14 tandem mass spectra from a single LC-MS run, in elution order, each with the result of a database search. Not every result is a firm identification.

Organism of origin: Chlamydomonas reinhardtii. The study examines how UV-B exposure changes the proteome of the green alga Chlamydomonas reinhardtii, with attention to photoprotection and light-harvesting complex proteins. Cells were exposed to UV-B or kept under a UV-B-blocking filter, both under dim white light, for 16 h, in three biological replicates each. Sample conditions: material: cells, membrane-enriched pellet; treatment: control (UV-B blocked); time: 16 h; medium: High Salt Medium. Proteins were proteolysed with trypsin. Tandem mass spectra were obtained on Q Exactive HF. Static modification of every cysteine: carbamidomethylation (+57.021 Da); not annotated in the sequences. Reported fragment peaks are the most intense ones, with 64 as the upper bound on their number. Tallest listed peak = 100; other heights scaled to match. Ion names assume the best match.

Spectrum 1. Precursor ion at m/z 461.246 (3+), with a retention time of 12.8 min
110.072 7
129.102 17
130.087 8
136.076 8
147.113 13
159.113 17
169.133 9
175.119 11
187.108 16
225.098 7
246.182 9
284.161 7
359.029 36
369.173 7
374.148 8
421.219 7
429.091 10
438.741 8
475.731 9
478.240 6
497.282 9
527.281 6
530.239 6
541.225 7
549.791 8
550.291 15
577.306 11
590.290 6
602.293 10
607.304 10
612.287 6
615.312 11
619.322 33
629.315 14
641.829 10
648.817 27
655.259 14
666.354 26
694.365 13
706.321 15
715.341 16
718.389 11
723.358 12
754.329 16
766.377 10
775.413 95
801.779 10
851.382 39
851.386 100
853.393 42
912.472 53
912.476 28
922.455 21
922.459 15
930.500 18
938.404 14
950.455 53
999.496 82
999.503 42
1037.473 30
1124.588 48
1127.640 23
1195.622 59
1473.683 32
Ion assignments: 147.113 (y1 +K); 246.182 (y2 +V); 619.322 (y5 +CNV); 718.389 (y6 +V); 775.413 (y7 +G); 912.472 (y8 +H); 999.503 (y9 +S); 549.791 (y10++ +V); 1195.622 (y11 +P); 641.829 (y12++ +S); 187.108 (b2 +VS); 284.161 (b3 +P); 1037.473 (b10); 129.102 (y1-H2O); 130.087 (y1-NH3); 602.293 (y5-NH3); 159.113 (a2); 374.148 (int(VCN)); 421.219 (int(PVSH)); 478.240 (int(PVSHG)); 577.306 (int(PVSHGV)); 110.072 (imm H)
Best hit: VSPVSHGVCNVVK
Estimated confidence: 99%

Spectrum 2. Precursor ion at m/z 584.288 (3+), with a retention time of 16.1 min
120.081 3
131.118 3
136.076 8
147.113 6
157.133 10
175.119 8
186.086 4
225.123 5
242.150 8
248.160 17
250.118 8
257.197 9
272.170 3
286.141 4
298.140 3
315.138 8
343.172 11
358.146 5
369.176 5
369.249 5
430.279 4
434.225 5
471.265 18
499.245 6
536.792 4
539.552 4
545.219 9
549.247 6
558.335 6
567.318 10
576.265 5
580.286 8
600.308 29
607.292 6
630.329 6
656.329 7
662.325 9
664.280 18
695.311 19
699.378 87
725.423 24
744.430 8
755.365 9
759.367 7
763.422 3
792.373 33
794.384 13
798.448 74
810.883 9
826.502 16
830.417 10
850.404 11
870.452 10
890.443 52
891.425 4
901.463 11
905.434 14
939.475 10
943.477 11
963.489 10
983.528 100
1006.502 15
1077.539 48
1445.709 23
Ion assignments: 147.113 (y1 +K); 248.160 (y2 +T); 434.225 (y4 +AD); 549.247 (y5 +D); 664.280 (y6 +D); 792.373 (y7 +K); 1006.502 (y9 +TL); 1077.539 (y10 +A); 662.325 (y12++ +VM(ox)); 755.365 (y14++ +AD); 242.150 (b2 +IQ); 630.329 (y12-CH4SO++); 1445.709 (y14-CH4SO); 225.123 (b2-NH3); 286.141 (int(ADV))
Best hit: IQADVM(ox)ATLKDDADTK
Estimated confidence: 99%
Probably co-isolated: ALGQVVEQAPR/2 at m/z 584.33, with 175.119 (y1); 272.170 (y2); 471.265 (y4); 600.308 (y5); 699.378 (y6); 798.448 (y7); 983.528 (y9)

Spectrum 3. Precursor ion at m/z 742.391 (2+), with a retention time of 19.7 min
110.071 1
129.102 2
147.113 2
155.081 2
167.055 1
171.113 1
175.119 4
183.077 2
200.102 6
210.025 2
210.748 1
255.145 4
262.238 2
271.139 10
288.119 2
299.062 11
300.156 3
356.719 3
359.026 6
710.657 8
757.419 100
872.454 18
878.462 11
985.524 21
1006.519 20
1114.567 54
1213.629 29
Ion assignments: 175.119 (y1 +R); 757.419 (y6); 872.454 (y7 +D); 985.524 (y8 +L); 1114.567 (y9 +E); 1213.629 (y10 +V); 200.102 (b2 +AQ); 271.139 (b3 +A); 183.077 (b2-NH3); 171.113 (int(AV)); 300.156 (int(AVE))
Best hit: AQAVELDPEDKLR
Estimated confidence: 99%

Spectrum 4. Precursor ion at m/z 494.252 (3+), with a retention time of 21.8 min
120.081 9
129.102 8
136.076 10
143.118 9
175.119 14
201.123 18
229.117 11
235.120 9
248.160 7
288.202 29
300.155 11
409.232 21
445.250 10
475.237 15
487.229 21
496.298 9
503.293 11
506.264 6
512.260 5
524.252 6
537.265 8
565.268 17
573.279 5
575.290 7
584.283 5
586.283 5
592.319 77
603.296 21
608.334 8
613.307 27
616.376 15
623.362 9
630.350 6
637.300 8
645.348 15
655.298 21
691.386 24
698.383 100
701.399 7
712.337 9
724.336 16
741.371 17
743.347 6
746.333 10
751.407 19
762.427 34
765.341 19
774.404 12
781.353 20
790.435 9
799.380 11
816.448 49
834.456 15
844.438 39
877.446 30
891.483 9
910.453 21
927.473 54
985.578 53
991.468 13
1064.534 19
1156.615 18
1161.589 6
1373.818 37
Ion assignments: 175.119 (y1 +R); 475.237 (y4 +GWG); 603.296 (y5 +Q); 844.438 (y7 +LQ); 991.468 (y8 +M(ox)); 613.307 (y10++ +PH); 637.300 (b6); 586.283 (y5-NH3); 927.473 (y8-CH4SO); 1064.534 (y9-CH4SO); 1161.589 (y10-CH4SO)
Best hit: AALPHM(ox)LQQGWGR
Estimated confidence: 90%

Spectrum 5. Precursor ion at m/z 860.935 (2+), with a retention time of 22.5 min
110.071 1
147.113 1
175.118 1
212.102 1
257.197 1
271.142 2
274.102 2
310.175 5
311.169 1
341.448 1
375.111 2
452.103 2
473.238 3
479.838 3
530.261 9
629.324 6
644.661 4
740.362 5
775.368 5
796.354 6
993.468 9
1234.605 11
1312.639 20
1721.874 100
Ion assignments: 147.113 (y1 +K); 310.175 (y2 +Y); 473.238 (y3 +Y); 530.261 (y4 +G); 629.324 (y5 +V); 1312.639 (y12); 993.468 (b10); 110.071 (imm H)
Best hit: VATHNANVDAVVGYYK
Estimated confidence: 90%

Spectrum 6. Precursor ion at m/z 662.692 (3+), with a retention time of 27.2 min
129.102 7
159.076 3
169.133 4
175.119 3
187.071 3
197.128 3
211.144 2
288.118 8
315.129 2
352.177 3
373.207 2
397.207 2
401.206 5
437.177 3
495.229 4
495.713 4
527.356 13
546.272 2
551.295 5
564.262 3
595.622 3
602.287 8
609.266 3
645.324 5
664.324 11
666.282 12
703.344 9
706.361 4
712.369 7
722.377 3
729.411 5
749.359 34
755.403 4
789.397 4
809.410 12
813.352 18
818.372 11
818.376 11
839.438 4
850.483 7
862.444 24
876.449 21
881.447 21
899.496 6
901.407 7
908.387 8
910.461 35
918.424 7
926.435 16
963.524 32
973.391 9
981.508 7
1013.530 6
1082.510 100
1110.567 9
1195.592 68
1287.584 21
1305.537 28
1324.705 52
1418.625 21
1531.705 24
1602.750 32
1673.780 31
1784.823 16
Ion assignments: 527.356 (y5); 729.411 (y7 +SD); 963.524 (y9 +PH); 789.397 (y15++); 211.144 (b2 +IP); 129.102 (y1-H2O)
Best hit: IPVVSNVDAQPHSDPAVIK
Estimated confidence: 90%
Probably co-isolated: KLGDTSSLREAF/2 at m/z 662.35, with 722.377 (y6); 809.410 (y7); 910.461 (y8); 1082.510 (y10); 1195.592 (y11)

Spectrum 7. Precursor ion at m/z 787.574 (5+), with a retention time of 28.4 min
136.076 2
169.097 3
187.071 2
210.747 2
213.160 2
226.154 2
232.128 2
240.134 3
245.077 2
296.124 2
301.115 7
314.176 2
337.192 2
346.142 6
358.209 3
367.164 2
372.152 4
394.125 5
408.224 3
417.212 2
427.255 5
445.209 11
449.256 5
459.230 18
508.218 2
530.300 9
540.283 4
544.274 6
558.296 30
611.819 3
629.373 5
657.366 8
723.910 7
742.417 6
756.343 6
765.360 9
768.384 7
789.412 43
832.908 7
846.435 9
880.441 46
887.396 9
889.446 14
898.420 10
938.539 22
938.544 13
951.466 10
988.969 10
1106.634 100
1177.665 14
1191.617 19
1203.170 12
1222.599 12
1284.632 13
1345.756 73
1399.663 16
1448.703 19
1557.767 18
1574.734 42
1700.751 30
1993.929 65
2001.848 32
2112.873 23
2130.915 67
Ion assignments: 742.417 (y7); 938.544 (y9 +PV); 337.192 (y10+++ +A); 1106.634 (y11 +P); 1177.665 (y12 +A); 1345.756 (y14 +PA); 449.256 (y14+++); 723.910 (y15++ +T); 1284.632 (b12); 1399.663 (b13 +D); 1700.751 (b16 +EGD); 2001.848 (b19 +ADD); 2130.915 (b20 +E); 756.343 (b14-NH3++); 2112.873 (b20-H2O); 169.097 (int(PA)); 187.071 (int(DA)); 226.154 (int(KP)); 240.134 (int(PAA)); 245.077 (int(DE)); 394.125 (int(DYD)); 408.224 (int(PAAPA)); 136.076 (imm Y)
Best hit: KNAGRPPVDADYDEGDADDELDETPAAPAPVAEAAKPR
Estimated confidence: 90%

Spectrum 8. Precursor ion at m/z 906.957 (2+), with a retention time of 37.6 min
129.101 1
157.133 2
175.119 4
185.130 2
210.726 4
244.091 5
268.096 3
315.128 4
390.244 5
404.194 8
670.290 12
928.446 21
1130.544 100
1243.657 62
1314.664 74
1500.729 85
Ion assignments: 390.244 (y3 +SRK); 1130.544 (y9); 1314.664 (y11 +AL); 1500.729 (y13 +DA); 185.130 (b2 +AL); 129.101 (y1-H2O); 157.133 (a2); 244.091 (int(QD)); 315.128 (int(QDA))
Best hit: ALQDAALSDEYFVSRK
Estimated confidence: 90%

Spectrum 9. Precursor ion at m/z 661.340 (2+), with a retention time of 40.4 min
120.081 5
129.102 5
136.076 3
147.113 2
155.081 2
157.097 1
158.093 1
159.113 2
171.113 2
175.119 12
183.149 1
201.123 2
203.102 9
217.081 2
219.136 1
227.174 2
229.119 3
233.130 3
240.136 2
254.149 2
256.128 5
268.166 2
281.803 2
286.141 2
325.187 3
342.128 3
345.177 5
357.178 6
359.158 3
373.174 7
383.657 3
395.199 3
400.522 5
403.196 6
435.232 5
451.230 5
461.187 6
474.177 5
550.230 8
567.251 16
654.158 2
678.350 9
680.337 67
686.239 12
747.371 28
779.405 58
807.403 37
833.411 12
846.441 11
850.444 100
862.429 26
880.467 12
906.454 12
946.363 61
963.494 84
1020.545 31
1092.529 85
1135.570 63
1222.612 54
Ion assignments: 175.119 (y1 +R); 567.251 (y4 +YND); 680.337 (y5 +L); 779.405 (y6 +V); 850.444 (y7 +A); 1020.545 (y9 +GL); 1135.570 (y10 +D); 1222.612 (y11 +S); 359.158 (b4); 158.093 (y1-NH3); 550.230 (y4-NH3); 833.411 (y7-NH3); 159.113 (a2); 171.113 (int(GL)); 286.141 (int(DGL)); 357.178 (int(DGLA)); 373.174 (int(SDGL)); 136.076 (imm Y)
Best hit: VSDGLAVLYNDR
Estimated confidence: 99%
Probably co-isolated: TEEGVENLFER/2 at m/z 661.82, with 451.230 (y3); 807.403 (y6); 963.494 (y8); 1092.529 (y9)

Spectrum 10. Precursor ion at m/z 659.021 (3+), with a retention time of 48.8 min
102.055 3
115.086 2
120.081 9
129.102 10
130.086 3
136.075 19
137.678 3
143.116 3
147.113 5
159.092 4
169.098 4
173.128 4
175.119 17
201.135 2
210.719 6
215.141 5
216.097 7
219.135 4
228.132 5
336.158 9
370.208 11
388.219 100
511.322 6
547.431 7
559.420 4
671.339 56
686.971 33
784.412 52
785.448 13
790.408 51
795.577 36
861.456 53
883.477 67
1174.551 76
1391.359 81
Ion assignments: 147.113 (y1 +K); 388.219 (y4 +PGS); 671.339 (b6); 784.412 (b7 +L); 883.477 (b8 +V); 129.102 (y1-H2O); 130.086 (y1-NH3); 370.208 (y4-H2O); 120.081 (b2-H2O++); 216.097 (int(SGA)); 228.132 (int(QV)); 136.075 (imm Y)
Best hit: KQDAIDLVSGAYQVVPGSK
Estimated confidence: 85%

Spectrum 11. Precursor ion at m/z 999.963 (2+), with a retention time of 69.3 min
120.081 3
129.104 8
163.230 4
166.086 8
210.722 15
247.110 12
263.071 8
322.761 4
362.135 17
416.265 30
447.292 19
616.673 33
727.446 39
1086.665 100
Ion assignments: 416.265 (y4); 247.110 (b2 +VM(ox)); 362.135 (b3 +D)
Best hit: VM(ox)DITDEDM(ox)MASVIAGIR
Estimated confidence: 30%
Next best: VM(ox)DITDEDMM(ox)ASVIAGIR (25%)
The fragments leave the site open.

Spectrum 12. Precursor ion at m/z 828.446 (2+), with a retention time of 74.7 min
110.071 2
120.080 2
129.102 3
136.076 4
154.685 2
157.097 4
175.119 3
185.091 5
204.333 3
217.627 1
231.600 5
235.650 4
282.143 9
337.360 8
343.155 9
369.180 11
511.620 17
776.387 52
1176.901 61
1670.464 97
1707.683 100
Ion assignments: 776.387 (y7); 185.091 (b2 +SP); 282.143 (b3 +P); 369.180 (b4 +S); 129.102 (y1-H2O); 157.097 (a2)
Best hit: SPPSITLALPVMCAAK
Estimated confidence: 90%

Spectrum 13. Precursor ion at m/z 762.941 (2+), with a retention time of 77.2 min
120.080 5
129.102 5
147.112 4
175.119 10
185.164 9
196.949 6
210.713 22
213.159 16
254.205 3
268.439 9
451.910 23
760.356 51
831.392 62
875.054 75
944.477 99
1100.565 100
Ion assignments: 175.119 (y1 +R); 760.356 (y8); 831.392 (y9 +A); 944.477 (y10 +L); 1100.565 (y12 +GV); 213.159 (b2 +VL); 185.164 (a2)
Best hit: VLVLGVLAGEAEAAGR
Estimated confidence: 90%

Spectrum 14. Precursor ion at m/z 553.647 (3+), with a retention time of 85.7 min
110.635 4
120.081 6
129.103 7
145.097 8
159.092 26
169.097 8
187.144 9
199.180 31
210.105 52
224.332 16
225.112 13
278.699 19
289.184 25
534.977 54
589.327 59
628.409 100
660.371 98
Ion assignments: 289.184 (y3 +AAK); 145.097 (y3++); 589.327 (y6 +ATQ); 660.371 (y7 +A); 129.103 (y1-H2O); 199.180 (a2); 169.097 (int(PA)); 120.081 (imm F); 159.092 (imm W)
Best hit: LIFGLPATWAATQAAK
Estimated confidence: 60%